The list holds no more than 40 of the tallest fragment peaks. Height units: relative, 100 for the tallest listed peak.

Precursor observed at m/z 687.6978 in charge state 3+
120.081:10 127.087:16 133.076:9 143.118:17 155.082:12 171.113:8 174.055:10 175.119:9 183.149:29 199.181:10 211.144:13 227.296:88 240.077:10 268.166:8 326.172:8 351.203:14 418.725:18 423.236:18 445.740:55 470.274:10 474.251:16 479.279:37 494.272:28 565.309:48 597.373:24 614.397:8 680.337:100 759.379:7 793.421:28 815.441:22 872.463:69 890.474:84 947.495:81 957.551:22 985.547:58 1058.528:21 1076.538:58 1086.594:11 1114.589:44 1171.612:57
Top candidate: MEVKAALFGEAAPQVKSER, probability 0.60
Measured neutral mass: 2060.072 Da
Matched peaks: {"120.081": "F immonium", "175.119": "y1", "445.740": "b8++", "474.251": "b9++", "872.463": "b8-H2O", "890.474": "b8", "947.495": "b9", "1058.528": "b10-H2O", "1076.538": "b10", "1114.589": "y10", "1171.612": "y11"}

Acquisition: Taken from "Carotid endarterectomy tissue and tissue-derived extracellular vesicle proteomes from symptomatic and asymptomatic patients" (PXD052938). Derived from Homo sapiens. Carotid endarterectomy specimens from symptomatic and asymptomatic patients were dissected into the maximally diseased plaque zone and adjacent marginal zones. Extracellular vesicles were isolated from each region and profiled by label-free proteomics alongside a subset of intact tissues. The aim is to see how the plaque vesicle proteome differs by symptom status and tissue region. Cleavage enzyme: trypsin. Setup: Orbitrap Exploris 480, HCD.